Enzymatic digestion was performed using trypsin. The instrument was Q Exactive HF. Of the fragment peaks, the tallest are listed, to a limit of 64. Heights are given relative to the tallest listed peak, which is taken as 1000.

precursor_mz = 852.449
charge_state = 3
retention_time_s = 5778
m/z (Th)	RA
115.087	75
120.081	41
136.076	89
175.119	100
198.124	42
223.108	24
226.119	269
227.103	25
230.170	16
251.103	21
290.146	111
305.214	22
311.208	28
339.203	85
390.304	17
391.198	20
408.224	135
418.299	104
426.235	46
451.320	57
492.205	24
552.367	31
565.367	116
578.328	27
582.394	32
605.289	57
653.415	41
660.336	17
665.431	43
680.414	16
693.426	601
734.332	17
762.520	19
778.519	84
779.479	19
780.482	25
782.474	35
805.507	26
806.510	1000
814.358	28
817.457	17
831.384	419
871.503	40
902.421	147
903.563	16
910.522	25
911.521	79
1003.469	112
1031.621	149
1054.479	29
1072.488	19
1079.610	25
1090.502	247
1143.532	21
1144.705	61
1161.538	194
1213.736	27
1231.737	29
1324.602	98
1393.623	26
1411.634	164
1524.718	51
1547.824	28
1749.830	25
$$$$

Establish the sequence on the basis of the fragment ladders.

The 3+ precursor at m/z 852.449 corresponds to a neutral mass of 2554.325 Da.

y series (read from the C-terminus; start 19.018, water plus a proton):
y1 175.119: +156.101 = R
y2 290.146: +115.027 = D
y4 492.205: +202.059 = tentatively A + M, or D + S, order unknown
y5 605.289: +113.084 = L/I
y6 734.332: +129.043 = E
y7 831.384: +97.052 = P
y8 902.421: +71.037 = A
y9 1003.469: +101.048 = T
y10 1090.502: +87.033 = S
y11 1161.538: +71.036 = A
y12 1324.602: +163.064 = Y
y13 1411.634: +87.032 = S
y14 1524.718: +113.084 = L/I
y16 1749.830: +225.112 = tentatively P + Q, order unknown
Intact peptide (MH+) less the final y ion: 805.50 = an unread stretch

b series, read from the N-terminus, beginning at a proton (1.007):
b1 418.299: +417.292 = L/I with the terminal +304.21
b2 565.367: +147.068 = F
b3 693.426: +128.059 = Q
b4 806.510: +113.084 = L/I
b5 903.563: +97.053 = P
b6 1031.621: +128.058 = Q
b7 1144.705: +113.084 = L/I
b8 1231.737: +87.032 = S

Together the steps give (+304.21)-LFQLPQLSYASTAPEL{202.059}DR, with each open stretch written as its mass. L = Leu or Ile.

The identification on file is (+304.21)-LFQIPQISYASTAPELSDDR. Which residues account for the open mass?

202.059: SD, 202.059 by calculation
Total: 2554.324 Da calculated, 2554.325 Da from the precursor.

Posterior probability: 99%
Fragment annotation:
ion	m/z
b4	806.51
b3	693.43
y7	831.38
internal-PQ	226.12
y10	1090.50
y11	1161.54
y13	1411.63
b6	1031.62
y8	902.42
b2	565.37
y9	1003.47
y2	290.15
b1	418.30
y1	175.12
y12	1324.60
imm Y	136.08
internal-QIP	339.20
a4	778.52
b7	1144.71
y5	605.29
y14	1524.72
internal-PQIS	426.24
a3	665.43
internal-PQ-CO	198.12
imm F	120.08
b8	1231.74
y7-NH3	814.36
b8-H2O	1213.74
y13-H2O	1393.62
internal-PE	227.10
y16	1749.83
y4	492.21
internal-SY-CO	223.11
tag ion	305.21
internal-SY	251.10
y11-H2O	1143.53
y10-H2O	1072.49
a1	390.30
y6	734.33
internal-PQISYA	660.34
b5	903.56